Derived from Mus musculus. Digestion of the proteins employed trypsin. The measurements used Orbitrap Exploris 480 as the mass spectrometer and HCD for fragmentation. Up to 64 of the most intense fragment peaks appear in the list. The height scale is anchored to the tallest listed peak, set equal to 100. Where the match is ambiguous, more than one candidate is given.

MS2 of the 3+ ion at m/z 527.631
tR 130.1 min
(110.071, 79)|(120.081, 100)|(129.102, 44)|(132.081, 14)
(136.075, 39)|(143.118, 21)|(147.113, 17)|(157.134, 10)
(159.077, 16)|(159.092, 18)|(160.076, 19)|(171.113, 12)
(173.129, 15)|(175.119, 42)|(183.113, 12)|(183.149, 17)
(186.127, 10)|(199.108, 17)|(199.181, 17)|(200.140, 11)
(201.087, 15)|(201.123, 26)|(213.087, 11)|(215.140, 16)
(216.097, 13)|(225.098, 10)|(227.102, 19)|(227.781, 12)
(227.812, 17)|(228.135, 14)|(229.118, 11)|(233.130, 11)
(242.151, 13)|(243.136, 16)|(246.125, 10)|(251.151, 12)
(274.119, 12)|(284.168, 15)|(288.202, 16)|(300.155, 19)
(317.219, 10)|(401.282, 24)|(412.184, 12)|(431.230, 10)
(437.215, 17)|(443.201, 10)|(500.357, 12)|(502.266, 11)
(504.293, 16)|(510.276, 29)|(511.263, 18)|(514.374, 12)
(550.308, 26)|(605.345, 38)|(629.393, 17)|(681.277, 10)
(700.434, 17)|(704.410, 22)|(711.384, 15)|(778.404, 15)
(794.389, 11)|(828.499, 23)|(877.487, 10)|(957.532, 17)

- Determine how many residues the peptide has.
  14 residues.

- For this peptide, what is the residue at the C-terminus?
  R, arginine.

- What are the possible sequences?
  1) LHDAIVEVVTCLLR [99%]

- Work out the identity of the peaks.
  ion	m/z
immonium H	110.071
y1	175.119
b2	251.151
y2	288.202
int DAI	300.155
y3	401.282
int TCLL	431.230
b4	437.215
y4	504.293
b5	550.308
y5	605.345
y6	704.410
b7	778.404
b8	877.487

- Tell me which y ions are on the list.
  y1, y2, y3, y4, y5 and y6.

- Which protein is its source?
  Dynamin-1-like protein (Dnm1l, Q8K1M6), residues 460 to 473.